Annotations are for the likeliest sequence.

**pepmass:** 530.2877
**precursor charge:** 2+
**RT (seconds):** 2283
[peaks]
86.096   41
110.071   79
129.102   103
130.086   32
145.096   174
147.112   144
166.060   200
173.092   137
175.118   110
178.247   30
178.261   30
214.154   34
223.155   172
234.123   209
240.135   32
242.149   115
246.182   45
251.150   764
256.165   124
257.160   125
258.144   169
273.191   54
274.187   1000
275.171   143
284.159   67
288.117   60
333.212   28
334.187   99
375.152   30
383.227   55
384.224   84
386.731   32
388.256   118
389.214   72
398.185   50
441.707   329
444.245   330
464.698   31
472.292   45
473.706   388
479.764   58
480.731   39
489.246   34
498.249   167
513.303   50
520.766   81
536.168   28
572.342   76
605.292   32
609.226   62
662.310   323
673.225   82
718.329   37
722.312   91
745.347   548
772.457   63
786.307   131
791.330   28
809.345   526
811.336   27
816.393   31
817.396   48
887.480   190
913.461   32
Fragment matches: Imm-L/I at 86.096, y1-H2O+ at 129.102, y1-NH3+ at 130.086, a2+ at 145.096, y1+ at 147.112, b2+ at 173.092, y2-H2O+ at 258.144, b3+ at 288.117, b4+ at 375.152, y7++ at 386.731, y4+ at 444.245, y9++ at 479.764, y5+ at 572.342, y7+ at 772.457, y8+ at 887.480, b9+ at 913.461
Possible sequences:
1) TADSIKPAEK (prob. 99%)
Mods: none
Chemical formula: C45H78N12O17
Error: +0.1 ppm
Share of listed intensity explained: 19%
Backbone bonds with an ion: 7 of 9

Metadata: Conditions of this sample: organism: Saccharomyces cerevisiae. Proteins were digested with trypsin. Fragmentation technique: HCD.